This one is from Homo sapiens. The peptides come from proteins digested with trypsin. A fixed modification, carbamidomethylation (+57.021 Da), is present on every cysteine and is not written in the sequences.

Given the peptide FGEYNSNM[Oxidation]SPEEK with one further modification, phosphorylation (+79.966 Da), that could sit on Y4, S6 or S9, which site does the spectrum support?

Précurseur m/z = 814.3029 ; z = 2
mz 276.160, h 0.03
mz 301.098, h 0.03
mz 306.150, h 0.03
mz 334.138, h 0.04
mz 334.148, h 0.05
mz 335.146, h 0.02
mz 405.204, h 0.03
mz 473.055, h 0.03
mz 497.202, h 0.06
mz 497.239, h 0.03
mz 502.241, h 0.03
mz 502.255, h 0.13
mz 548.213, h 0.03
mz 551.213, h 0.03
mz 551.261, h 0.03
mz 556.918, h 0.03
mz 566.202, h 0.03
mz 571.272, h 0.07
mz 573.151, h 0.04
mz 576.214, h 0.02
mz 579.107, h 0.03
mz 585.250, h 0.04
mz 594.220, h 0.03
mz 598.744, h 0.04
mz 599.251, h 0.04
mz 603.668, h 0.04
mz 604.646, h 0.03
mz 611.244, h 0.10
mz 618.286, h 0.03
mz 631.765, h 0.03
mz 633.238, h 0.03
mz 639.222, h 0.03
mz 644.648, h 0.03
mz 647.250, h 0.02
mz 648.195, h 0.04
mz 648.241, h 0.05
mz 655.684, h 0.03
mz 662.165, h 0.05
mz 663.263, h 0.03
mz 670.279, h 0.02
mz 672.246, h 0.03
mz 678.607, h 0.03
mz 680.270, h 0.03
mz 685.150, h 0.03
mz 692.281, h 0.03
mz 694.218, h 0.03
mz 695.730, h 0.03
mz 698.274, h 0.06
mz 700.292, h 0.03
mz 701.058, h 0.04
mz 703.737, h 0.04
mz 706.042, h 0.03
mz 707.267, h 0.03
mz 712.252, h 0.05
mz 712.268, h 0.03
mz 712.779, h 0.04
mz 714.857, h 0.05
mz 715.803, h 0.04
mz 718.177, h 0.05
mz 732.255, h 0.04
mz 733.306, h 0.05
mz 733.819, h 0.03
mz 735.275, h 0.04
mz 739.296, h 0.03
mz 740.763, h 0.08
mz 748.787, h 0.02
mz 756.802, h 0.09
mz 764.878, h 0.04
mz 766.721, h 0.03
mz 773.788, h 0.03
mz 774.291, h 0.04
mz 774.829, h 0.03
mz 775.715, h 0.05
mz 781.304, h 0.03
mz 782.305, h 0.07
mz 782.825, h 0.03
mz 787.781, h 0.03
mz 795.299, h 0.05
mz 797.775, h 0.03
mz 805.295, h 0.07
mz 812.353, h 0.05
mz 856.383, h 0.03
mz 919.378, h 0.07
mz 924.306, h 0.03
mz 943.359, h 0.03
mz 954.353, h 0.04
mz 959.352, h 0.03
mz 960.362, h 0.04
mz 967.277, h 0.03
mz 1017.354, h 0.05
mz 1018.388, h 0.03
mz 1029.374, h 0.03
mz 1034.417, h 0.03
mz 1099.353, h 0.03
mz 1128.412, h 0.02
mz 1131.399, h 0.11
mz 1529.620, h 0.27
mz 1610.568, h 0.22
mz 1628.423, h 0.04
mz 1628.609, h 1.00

b_6 at 698.274 and b_8 at 959.352 can be explained by S9 but not by S6. Take b_5 at 611.244, b_6 at 698.274 and y_9 at 1131.399: this evidence fits S9 and not Y4. The modification resides on S9; written in full, FGEYNSNM[Oxidation]S[Phospho]PEEK.

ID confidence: 0.99
Marked peaks: {"334.138": "b_3", "497.202": "b_4", "502.255": "y_4", "566.202": "y_9++", "571.272": "y_5-H3PO4", "594.220": "b_5-NH3", "598.744": "y_10-H3PO4++", "599.251": "y_10-H3PO4++ isotope", "611.244": "b_5", "639.222": "y_10-NH3++", "663.263": "y_11-H3PO4++", "670.279": "a_6", "680.270": "b_6-H2O", "698.274": "b_6", "703.737": "y_11-NH3++", "712.252": "y_11++", "732.255": "y_12-NH3++", "740.763": "y_12++", "782.305": "p-CH4SO++", "795.299": "b_7-NH3", "805.295": "p-H2O++", "919.378": "y_8-H3PO4", "959.352": "b_8", "1017.354": "y_8", "1131.399": "y_9"}